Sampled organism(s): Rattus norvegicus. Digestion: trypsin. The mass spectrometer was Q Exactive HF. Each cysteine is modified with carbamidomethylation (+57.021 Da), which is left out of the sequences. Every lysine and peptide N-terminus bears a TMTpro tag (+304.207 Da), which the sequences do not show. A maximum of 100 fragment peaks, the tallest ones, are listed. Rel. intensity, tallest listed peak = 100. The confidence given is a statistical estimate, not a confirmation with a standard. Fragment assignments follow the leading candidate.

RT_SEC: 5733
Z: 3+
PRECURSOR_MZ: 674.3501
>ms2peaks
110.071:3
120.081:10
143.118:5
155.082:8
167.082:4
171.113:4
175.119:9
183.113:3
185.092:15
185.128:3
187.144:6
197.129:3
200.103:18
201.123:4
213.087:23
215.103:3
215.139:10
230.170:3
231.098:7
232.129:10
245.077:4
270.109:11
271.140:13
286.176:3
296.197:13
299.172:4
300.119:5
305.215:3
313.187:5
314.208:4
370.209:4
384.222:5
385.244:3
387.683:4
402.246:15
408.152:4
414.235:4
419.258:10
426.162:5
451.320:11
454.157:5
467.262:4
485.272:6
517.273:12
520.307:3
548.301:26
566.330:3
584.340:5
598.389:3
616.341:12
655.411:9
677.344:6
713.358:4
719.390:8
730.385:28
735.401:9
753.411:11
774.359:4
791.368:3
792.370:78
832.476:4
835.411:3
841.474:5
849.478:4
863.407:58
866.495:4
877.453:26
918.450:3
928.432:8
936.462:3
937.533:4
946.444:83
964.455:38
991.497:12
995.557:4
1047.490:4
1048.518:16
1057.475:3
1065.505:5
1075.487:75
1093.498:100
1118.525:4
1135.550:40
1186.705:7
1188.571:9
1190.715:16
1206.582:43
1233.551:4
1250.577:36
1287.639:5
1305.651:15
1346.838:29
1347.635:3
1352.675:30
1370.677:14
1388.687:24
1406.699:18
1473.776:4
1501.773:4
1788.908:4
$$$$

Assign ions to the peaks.
mz,ion
232.129,y2
419.258,b1
548.301,b2
677.344,b3
792.370,b4
863.407,b5
964.455,b6
1093.498,b7
1206.582,b8
1305.651,b9
1406.699,b10
215.103,y2-17
774.359,b4-18
946.444,b6-18
1075.487,b7-18
1188.571,b8-18
1287.639,b9-18
1388.687,b10-18
1501.773,b11-18
520.307,a2
835.411,a5
936.462,a6
1065.505,a7
143.118,internal AV-28
171.113,internal AV
183.113,internal VT-18
185.128,internal LA
187.144,internal TL-28
197.129,internal TL-18
200.103,internal AQ
201.123,internal VT
213.087,internal TE-18
215.139,internal TL
231.098,internal TE
245.077,internal ED
271.140,internal AQA
286.176,internal TLA
296.197,internal LVT-18
299.172,internal QAV
313.187,internal LAQ
314.208,internal LVT
370.209,internal AQAV
384.222,internal LAQA
385.244,internal VTLA
414.235,internal TLAQ
305.215,cleaved tag

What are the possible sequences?
NEEDATELVTLAQAVN
P(correct): 0.99

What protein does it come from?
Ubiquitin-like modifier-activating enzyme 1 (Uba1, Q5U300), residues 351 to 366.

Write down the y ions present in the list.
y2.